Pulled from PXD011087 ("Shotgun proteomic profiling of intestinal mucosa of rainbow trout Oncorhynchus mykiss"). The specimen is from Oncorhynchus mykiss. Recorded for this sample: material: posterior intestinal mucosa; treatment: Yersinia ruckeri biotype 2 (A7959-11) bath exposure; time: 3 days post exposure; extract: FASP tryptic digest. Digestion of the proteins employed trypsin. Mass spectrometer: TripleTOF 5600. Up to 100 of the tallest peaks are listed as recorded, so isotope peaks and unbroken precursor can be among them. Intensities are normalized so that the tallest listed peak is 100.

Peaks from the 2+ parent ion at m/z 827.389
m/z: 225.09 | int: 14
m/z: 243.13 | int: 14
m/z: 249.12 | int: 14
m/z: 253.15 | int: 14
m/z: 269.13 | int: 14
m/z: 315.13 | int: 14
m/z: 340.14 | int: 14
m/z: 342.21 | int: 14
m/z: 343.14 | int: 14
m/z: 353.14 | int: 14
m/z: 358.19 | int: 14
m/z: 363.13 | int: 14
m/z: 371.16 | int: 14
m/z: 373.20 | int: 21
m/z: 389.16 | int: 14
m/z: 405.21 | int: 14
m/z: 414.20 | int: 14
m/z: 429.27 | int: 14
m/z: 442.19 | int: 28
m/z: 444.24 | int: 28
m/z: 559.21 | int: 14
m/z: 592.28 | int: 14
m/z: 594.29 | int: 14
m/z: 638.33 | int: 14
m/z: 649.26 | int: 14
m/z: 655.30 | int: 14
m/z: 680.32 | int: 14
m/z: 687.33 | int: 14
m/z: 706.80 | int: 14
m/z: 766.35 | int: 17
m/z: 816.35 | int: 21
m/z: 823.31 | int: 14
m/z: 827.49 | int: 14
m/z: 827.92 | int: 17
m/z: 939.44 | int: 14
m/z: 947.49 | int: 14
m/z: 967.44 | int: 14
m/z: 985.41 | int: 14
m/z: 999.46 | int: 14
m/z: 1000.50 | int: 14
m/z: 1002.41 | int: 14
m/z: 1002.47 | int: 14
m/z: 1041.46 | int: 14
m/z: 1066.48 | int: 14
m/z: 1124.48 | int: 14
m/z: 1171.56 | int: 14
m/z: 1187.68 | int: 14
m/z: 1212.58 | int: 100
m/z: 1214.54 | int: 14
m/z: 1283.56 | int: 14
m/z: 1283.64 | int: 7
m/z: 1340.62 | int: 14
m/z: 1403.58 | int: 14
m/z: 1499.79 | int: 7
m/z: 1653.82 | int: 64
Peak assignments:
m/z 353.14: b4-H2O+
m/z 371.16: b4+
m/z 442.19: b5+
m/z 444.24: y4+
m/z 655.30: internal-PLWEE
m/z 687.33: y6+
m/z 816.35: y7+
m/z 967.44: b9+
m/z 985.41: y8-NH3+
m/z 1002.47: y8+
m/z 1212.58: y10+
m/z 1283.64: y11+
m/z 1340.62: y12+
Possible identities: {"DPTGAPLWEENPEAK": "90%"}
Explained intensity: 32%; Residues the ladder does not order: D1-T3, P6-L7, E10-N11, P12-K15